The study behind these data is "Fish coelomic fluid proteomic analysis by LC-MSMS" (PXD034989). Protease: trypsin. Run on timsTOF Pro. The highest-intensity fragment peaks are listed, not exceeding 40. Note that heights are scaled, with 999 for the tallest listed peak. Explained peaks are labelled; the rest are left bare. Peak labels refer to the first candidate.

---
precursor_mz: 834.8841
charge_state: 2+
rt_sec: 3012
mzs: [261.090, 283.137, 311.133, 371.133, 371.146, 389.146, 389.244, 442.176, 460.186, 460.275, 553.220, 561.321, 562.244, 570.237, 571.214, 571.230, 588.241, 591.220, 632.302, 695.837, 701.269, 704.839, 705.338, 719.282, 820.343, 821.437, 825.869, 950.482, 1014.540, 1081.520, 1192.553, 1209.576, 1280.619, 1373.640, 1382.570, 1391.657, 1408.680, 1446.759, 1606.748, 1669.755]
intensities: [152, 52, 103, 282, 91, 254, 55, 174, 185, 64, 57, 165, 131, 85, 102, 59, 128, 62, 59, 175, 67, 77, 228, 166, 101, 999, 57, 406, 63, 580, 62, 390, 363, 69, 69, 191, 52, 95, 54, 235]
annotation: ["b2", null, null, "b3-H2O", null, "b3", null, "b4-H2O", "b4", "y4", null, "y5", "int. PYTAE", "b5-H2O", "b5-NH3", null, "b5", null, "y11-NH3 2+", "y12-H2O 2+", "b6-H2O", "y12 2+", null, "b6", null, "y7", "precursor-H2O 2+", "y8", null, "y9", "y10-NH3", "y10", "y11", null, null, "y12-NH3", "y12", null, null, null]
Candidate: EMQAQMEPYTAEIK - 99%
Monoisotopic mass: 1667.7535 Da
Bonds covered: 8 of 13
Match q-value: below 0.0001
Stretches of unproven order: E1-M2, P8-Y9, A11-K14